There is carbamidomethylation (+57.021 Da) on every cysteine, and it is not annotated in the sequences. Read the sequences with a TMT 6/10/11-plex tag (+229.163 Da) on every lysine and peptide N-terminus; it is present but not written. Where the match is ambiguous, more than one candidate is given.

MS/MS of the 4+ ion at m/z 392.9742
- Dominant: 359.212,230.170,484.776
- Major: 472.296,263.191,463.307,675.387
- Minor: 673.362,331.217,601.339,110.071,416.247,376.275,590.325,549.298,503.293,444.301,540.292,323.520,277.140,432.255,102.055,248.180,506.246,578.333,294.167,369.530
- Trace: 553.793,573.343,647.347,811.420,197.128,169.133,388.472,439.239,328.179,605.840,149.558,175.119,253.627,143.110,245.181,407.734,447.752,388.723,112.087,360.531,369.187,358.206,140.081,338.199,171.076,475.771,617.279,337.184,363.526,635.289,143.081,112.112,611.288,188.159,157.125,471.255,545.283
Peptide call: ELEHRPDSK
Assignment confidence: 99%
Elemental formula: C62[13C]8H115N17[15N]2O21 | Precursor mass error: -3.0 ppm | Intensity explained: 73% | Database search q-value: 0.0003 | Protein match: N-acetyltransferase domain-containing protein (CTHT_0046660, G0S9P8) | Position in protein: 146-154
Ion assignments: 359.212 = b1 | 230.170 = intact tag | 484.776 = y6^2 | 472.296 = b2 | 463.307 = y2 | 675.387 = y4 | 331.217 = a1 | 601.339 = b3 | 110.071 = immonium H | 416.247 = y5^2 | 376.275 = y1 | 549.298 = y7^2 | 444.301 = a2 | 540.292 = y7-H2O^2 | 323.520 = y6^3 | 102.055 = immonium E | 506.246 = int(HRPD) | 578.333 = y3 | 294.167 = int(HR) | 369.530 = b7^3 | 553.793 = b7^2 | 573.343 = a3 | 388.472 = precursor-H2O^4 | 439.239 = b5-NH3^2 | 605.840 = y8^2 | 407.734 = y5-NH3^2 | 447.752 = b5^2 | 388.723 = precursor-H2O^4 iso1 | 112.087 = immonium R-NH3 | 369.187 = int(RPD) | 338.199 = y4^2 | 475.771 = y6-H2O^2 | 545.283 = b7-NH3^2

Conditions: The analysed material came from Thermochaetoides thermophila. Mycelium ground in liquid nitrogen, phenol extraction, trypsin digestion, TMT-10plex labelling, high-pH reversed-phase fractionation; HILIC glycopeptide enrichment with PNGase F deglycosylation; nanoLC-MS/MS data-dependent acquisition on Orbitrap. Recorded for this sample: strain: CGMCC 3.17990; material: mycelium; medium: CCM medium; time: 3 days growth; temperature: 30, 50 and 55 °C mixed in one TMT set; fraction: 8. Cleavage enzyme: trypsin. Measured on Q Exactive Plus (HCD).